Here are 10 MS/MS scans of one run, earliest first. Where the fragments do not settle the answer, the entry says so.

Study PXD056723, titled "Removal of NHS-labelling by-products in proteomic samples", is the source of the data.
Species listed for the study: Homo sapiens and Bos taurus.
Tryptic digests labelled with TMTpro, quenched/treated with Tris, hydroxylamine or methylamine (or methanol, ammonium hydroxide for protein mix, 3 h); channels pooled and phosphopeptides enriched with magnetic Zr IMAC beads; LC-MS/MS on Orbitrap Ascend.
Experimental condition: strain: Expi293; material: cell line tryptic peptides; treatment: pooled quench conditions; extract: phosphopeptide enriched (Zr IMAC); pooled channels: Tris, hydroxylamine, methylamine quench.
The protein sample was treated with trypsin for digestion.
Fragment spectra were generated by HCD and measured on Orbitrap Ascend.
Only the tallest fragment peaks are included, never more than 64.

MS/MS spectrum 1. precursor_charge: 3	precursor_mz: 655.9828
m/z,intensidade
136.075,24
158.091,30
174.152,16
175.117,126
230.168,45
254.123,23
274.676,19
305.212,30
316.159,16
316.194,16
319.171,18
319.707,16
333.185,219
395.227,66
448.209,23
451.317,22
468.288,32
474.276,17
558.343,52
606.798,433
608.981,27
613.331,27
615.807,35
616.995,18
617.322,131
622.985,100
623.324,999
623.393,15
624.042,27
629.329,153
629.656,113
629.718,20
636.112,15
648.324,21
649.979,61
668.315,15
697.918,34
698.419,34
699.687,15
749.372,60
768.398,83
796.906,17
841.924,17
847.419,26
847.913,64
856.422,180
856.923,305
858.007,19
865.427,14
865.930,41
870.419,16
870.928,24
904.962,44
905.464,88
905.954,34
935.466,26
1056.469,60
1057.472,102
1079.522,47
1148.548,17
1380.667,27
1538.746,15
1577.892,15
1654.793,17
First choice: [+304.2071]-SRTAS[+79.9663]GSSVTSLDGTR (uncertain); or [+304.2071]-SRT[+79.9663]ASGSSVTSLDGTR (outside chance); or [+304.2071]-S[+79.9663]RTASGSSVTSLDGTR (outside chance)
The fragments leave the site open.
From protein: Protein NDRG1 (NDRG1, Q92597)
Ions assigned for the first candidate: y1-17 at 158.091; y1 at 175.117; b2^2+ at 274.676; intact tag at 305.212; y3-17 at 316.159; b3-18^2+ at 316.194; y3 at 333.185; b5-98^2+ at 395.227; y4 at 448.209; p-98^3+ at 623.324; y6 at 648.324; p-18^3+ at 649.979; y7 at 749.372; b13-98^2+ at 768.398; b14-98^2+ at 796.906; y9 at 935.466; y11 at 1079.522; y12-98 at 1148.548

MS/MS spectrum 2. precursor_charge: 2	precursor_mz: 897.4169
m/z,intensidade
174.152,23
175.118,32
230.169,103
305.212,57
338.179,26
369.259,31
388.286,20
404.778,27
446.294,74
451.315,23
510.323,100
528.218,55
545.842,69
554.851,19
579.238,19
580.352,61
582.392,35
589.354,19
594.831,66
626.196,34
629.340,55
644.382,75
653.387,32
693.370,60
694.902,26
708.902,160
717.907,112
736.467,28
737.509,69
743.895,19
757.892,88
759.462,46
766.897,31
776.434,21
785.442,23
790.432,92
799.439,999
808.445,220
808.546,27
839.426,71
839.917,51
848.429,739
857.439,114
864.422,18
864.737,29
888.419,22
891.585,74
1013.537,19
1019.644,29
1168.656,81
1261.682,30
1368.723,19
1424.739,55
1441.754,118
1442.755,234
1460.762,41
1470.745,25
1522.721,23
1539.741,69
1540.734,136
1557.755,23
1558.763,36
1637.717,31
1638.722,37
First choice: [+42.0106]-MERS[+79.9663]PPQSPGPGK[+304.2071] (probable)
PTMs: acetylation on the N-terminus, phosphorylation on S4 and a TMTpro tag on K13 | Molecular formula: C67[13C]7H122N19[15N]2O26PS | Theoretical neutral mass: 1792.8504 Da | Intensity explained: 19% | From protein: Thioredoxin reductase 3 (TXNRD3, Q86VQ6)
Ions assigned: y1 at 451.315; b4-98 at 528.218; b4 at 626.196; y5 at 759.462; p-98^2+ at 848.429; p-18^2+ at 888.419; y9 at 1168.656

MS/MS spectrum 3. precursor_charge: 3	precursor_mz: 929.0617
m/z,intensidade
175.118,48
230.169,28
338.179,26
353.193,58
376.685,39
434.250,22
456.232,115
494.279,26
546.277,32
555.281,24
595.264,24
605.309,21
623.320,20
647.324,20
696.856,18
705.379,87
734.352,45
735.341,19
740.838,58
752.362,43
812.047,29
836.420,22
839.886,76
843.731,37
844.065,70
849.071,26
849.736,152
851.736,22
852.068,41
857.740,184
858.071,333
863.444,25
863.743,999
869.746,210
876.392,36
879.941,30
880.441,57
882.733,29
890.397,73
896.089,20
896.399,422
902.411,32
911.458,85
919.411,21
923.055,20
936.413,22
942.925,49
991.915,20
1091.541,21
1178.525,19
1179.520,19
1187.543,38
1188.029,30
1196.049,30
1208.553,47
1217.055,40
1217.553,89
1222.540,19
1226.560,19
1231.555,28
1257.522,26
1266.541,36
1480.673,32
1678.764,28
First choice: [+304.2071]-ERDHS[+79.9663]PTPSVFNS[+79.9663]DEERYR (secure)
PTMs: a TMTpro tag on the N-terminus, phosphorylation on S5 and phosphorylation on S13 | Molecular formula: C105[13C]7H172N32[15N]2O45P2 | Theoretical neutral mass: 2784.1867 Da | Intensity explained: 33%
Ions assigned: y1 at 175.118; y2 at 338.179; b3^2+ at 353.193; y5^2+ at 376.685; b1 at 434.250; b5-98^2+ at 456.232; y3 at 494.279; b7-98^2+ at 555.281; b7-18^2+ at 595.264; y4-18 at 605.309; y4 at 623.320; b9-98^2+ at 647.324; b10-98^2+ at 696.856; b3 at 705.379; y5-18 at 734.352; y5-17 at 735.341; y12-98^2+ at 740.838; y5 at 752.362; y14-98^2+ at 839.886; b12^2+ at 876.392; p-98^3+ at 896.399; b5-98 at 911.458; p-18^3+ at 923.055; y7-98 at 936.413; y16-98^2+ at 991.915; y12-98 at 1480.673; y14-98 at 1678.764

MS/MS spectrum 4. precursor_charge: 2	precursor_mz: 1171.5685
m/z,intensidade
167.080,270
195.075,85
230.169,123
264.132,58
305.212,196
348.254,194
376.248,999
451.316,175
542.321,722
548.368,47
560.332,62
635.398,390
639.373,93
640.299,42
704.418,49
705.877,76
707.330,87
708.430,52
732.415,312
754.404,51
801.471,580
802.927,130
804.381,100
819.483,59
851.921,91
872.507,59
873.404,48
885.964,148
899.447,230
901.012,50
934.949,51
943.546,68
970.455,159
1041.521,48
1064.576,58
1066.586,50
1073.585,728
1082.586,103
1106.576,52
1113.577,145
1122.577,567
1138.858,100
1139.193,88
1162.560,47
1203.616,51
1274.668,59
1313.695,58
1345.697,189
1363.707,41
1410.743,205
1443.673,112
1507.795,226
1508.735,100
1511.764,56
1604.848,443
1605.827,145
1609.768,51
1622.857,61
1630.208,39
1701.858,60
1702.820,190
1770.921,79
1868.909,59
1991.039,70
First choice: [+304.2071]-APS[+79.9663]PPPPGSEAAPS[+79.9663]PSK[+304.2071] (secure)
PTMs: a TMTpro tag on the N-terminus, phosphorylation on S3, phosphorylation on S14 and a TMTpro tag on K17 | Molecular formula: C85[13C]14H160N20[15N]4O36P2 | Theoretical neutral mass: 2341.1253 Da | Intensity explained: 64% | From protein: Scavenger receptor class F member 2 (SCARF2, Q96GP6)
Ions assigned: intact tag at 305.212; a1 at 348.254; b1 at 376.248; y1 at 451.316; b3-98 at 542.321; y3 at 635.398; b4-98 at 639.373; b3 at 640.299; y4-98 at 704.418; y12-98^2+ at 705.877; y13-98^2+ at 754.404; y5-98 at 801.471; y14-98^2+ at 802.927; y14^2+ at 851.921; y6-98 at 872.507; y5 at 899.447; y16-98^2+ at 934.949; y7-98 at 943.546; y7 at 1041.521; p-98^2+ at 1122.577; p-18^2+ at 1162.560; b10-98 at 1203.616; b11-98 at 1274.668; y11-98 at 1313.695; b12-98 at 1345.697; y12-98 at 1410.743; b12 at 1443.673; y13-98 at 1507.795; y14-98 at 1604.848; y14 at 1702.820; y16-98 at 1868.909

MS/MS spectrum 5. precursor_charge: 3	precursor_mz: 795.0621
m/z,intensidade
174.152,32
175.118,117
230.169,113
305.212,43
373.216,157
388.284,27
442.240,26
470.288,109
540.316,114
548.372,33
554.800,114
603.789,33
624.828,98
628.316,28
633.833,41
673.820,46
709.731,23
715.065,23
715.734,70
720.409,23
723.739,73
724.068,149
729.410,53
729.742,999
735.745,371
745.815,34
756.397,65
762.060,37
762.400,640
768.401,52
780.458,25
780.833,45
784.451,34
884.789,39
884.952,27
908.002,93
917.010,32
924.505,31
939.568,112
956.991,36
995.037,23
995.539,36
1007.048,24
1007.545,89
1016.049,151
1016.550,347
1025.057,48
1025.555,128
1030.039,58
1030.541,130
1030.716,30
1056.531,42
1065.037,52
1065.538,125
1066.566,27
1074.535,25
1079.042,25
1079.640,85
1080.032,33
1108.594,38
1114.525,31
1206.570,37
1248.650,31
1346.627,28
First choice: [+304.2071]-SK[+304.2071]DAS[+79.9663]PINRWS[+79.9663]PTR (probable)
PTMs: a TMTpro tag on the N-terminus, a TMTpro tag on K2, phosphorylation on S5 and phosphorylation on S11 | Molecular formula: C85[13C]14H163N25[15N]4O34P2 | Theoretical neutral mass: 2382.1744 Da | Intensity explained: 29% | From protein: Serine/threonine-protein kinase PRP4 homolog (PRP4K, Q13523)
Ions assigned: y1 at 175.118; intact tag at 305.212; y3 at 373.216; y4-98 at 442.240; b3^2+ at 470.288; b5-98^2+ at 540.316; y9-98^2+ at 554.800; y9^2+ at 603.789; y5-98 at 628.316; y11-98^2+ at 673.820; p-98^3+ at 762.400; b9-98^2+ at 780.458; b3 at 939.568; b11-98^2+ at 956.991; y9-98 at 1108.594; y9 at 1206.570; y11-98 at 1346.627

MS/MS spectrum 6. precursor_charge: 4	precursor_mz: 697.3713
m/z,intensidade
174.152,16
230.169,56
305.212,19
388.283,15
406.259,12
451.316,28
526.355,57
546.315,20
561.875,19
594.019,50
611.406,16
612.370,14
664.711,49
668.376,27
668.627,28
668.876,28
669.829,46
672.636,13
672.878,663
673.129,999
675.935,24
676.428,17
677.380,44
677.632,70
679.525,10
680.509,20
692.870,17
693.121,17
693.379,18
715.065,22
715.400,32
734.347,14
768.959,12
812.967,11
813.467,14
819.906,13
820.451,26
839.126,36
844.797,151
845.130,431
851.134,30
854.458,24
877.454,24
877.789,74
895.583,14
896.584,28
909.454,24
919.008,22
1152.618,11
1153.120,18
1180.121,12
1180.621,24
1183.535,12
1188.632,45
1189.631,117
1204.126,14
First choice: [+304.2071]-TAS[+79.9663]FSESRADEVAPAK[+304.2071]K[+304.2071] (favoured); or [+304.2071]-TASFS[+79.9663]ESRADEVAPAK[+304.2071]K[+304.2071] (outside chance); or [+304.2071]-TASFSES[+79.9663]RADEVAPAK[+304.2071]K[+304.2071] (outside chance)
The fragments leave the site open.
From protein: ATP-citrate synthase (ACLY, P53396)
Ions assigned for the first candidate: intact tag at 305.212; b1 at 406.259; y1 at 451.316; y4^2+ at 526.355; b3-98 at 546.315; y5^2+ at 561.875; y11^3+ at 594.019; y6^2+ at 611.406; b10-98^2+ at 669.829; p-98^4+ at 672.878; p-98^4+ iso1 at 673.129; p-18^4+ at 692.870; p-17^4+ at 693.121; b4-98 at 693.379; y14^3+ at 715.065; y14^3+ iso1 at 715.400; b11-98^2+ at 734.347; y9^2+ at 768.959; b6-98 at 909.454

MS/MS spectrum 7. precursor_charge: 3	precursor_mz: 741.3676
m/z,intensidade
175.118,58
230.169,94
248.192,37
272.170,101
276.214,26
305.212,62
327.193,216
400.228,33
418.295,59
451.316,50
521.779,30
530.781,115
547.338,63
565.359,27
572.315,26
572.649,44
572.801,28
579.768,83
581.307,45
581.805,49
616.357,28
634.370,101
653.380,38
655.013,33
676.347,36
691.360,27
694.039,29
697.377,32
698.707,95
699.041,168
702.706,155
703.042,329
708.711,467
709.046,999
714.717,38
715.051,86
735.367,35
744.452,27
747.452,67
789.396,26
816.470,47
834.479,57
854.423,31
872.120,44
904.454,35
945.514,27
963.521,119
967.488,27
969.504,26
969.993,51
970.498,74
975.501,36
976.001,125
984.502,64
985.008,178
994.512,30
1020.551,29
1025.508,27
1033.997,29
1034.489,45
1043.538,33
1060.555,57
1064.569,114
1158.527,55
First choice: [+304.2071]-LESLSETPGPSS[+79.9663]PRQPR (probable); or [+304.2071]-LESLSETPGPS[+79.9663]SPRQPR (outside chance)
The fragments leave the site open.
PTMs: a TMTpro tag on the N-terminus and phosphorylation on S12 | Molecular formula: C85[13C]7H154N25[15N]2O34P | Theoretical neutral mass: 2221.1065 Da | Intensity explained: 58% | From protein: Rho guanine nucleotide exchange factor 5 (ARHGEF5, Q12774)
Ions assigned for the first candidate: y1 at 175.118; y2 at 272.170; intact tag at 305.212; y5^2+ at 327.193; y3 at 400.228; b1 at 418.295; y10-98^2+ at 530.781; b2 at 547.338; y10^2+ at 579.768; y11-98^2+ at 581.307; y11-98^2+ iso1 at 581.805; b3-18 at 616.357; b3 at 634.370; y5 at 653.380; p-98^3+ at 708.711; p-98^3+ iso1 at 709.046; p-18^3+ at 735.367; b4 at 747.452; y15-98^2+ at 789.396; b5-18 at 816.470; b5 at 834.479; b6-18 at 945.514; b6 at 963.521; b16-98^2+ at 975.501; y10-98 at 1060.555; b7 at 1064.569; y10 at 1158.527

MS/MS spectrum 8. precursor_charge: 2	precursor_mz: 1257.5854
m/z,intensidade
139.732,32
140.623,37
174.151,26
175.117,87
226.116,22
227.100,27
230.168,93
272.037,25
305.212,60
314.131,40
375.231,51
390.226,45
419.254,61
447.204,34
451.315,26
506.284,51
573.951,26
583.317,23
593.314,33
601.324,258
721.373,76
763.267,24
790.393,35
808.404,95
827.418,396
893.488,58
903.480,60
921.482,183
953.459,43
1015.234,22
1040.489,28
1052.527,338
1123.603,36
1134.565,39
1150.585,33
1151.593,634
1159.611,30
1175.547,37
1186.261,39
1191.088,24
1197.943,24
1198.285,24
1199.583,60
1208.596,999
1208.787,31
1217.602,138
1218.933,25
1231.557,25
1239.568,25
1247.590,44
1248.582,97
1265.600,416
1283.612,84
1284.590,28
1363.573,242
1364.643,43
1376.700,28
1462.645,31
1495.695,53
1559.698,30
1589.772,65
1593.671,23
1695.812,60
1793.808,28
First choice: [+304.2071]-NSSQSLMVPQSGS[+79.9663]PEPESIR (secure)
PTMs: a TMTpro tag on the N-terminus and phosphorylation on S13 | Molecular formula: C95[13C]7H170N27[15N]2O40PS | Theoretical neutral mass: 2513.1794 Da | Intensity explained: 81% | From protein: Multiple PDZ domain protein (MPDZ, O75970)
Ions assigned: y1 at 175.117; PQ internal at 226.116; PE internal at 227.100; intact tag at 305.212; PES internal at 314.131; y3 at 375.231; b1 at 419.254; b2 at 506.284; y5-18 at 583.317; b3 at 593.314; y5 at 601.324; b4 at 721.373; b5-18 at 790.393; b5 at 808.404; y7 at 827.418; a6 at 893.488; b6-18 at 903.480; b6 at 921.482; y9-98 at 953.459; y10-98 at 1040.489; b7 at 1052.527; a8 at 1123.603; b8-17 at 1134.565; b8 at 1151.593; p-98^2+ at 1208.596; p-18^2+ at 1248.582; y12-98 at 1265.600; y12 at 1363.573; b10 at 1376.700; y13 at 1462.645; y14-98 at 1495.695; b13-98 at 1589.772; y14 at 1593.671; y16-98 at 1695.812; y16 at 1793.808

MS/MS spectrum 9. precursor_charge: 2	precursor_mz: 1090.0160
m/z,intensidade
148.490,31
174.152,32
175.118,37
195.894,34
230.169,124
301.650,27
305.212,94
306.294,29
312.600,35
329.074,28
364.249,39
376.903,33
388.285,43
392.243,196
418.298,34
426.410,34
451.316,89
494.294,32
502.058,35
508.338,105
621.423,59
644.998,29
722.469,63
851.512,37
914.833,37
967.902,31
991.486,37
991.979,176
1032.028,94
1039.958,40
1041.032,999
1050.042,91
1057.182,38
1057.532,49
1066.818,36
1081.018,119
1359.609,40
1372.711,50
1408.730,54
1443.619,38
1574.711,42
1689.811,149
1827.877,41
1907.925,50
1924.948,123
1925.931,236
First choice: [+304.2071]-SPS[+79.9663]DSGYSYETIGK[+304.2071] (favoured); or [+304.2071]-SPSDS[+79.9663]GYSYETIGK[+304.2071] (outside chance); or [+304.2071]-SPSDSGYS[+79.9663]YETIGK[+304.2071] (outside chance)
The fragments leave the site open.
From protein: Microtubule-associated protein 1B (MAP1B, P46821)
Ions assigned for the first candidate: intact tag at 305.212; a1 at 364.249; b1 at 392.243; y1 at 451.316; y2 at 508.338; y3 at 621.423; y4 at 722.469; y5 at 851.512; p-98^2+ at 1041.032; p-18^2+ at 1081.018; b10-98 at 1359.609; y10 at 1408.730; y13-98 at 1689.811

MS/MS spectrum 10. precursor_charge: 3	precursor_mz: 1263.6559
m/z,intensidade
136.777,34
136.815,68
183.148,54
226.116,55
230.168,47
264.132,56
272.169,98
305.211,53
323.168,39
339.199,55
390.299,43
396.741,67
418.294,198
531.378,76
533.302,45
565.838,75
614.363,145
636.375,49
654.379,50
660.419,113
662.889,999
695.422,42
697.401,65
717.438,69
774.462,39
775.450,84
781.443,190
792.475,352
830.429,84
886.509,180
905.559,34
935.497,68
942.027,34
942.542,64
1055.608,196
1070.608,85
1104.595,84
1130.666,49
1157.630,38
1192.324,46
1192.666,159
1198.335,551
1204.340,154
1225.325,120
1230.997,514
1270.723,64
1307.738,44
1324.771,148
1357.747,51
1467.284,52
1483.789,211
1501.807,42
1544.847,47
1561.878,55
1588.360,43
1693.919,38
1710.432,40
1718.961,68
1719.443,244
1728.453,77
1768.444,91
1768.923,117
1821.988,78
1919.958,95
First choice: [+304.2071]-ILEGPQQSLSGS[+79.9663]PLQPIPAS[+79.9663]PPPQIPPGLRPR (secure)
PTMs: a TMTpro tag on the N-terminus, phosphorylation on S12 and phosphorylation on S20 | Molecular formula: C158[13C]7H273N43[15N]2O52P2 | Theoretical neutral mass: 3787.9752 Da | Intensity explained: 70% | From protein: DNA-directed RNA polymerase I subunit RPA34 (POLR1G, O15446)
Ions assigned: PQ internal at 226.116; y2 at 272.169; intact tag at 305.211; PPQ internal at 323.168; PLQ internal at 339.199; a1 at 390.299; y7^2+ at 396.741; b1 at 418.294; b2 at 531.378; PPPQI internal at 533.302; y10^2+ at 565.838; y11^2+ at 614.363; y12-17^2+ at 654.379; b3 at 660.419; y12^2+ at 662.889; y6 at 695.422; y13-98^2+ at 697.401; b4 at 717.438; y7-17 at 775.450; y15-98^2+ at 781.443; y7 at 792.475; y15^2+ at 830.429; y17-98^2+ at 886.509; y8 at 905.559; y17^2+ at 935.497; b6 at 942.542; y20-98^2+ at 1055.608; b7 at 1070.608; y20^2+ at 1104.595; y10 at 1130.666; b8 at 1157.630; p-98^3+ at 1230.997; b9 at 1270.723; y12-17 at 1307.738; y12 at 1324.771; b10 at 1357.747; b12-98 at 1483.789; y15-98 at 1561.878; b14-98 at 1693.919; b15-98 at 1821.988; b15 at 1919.958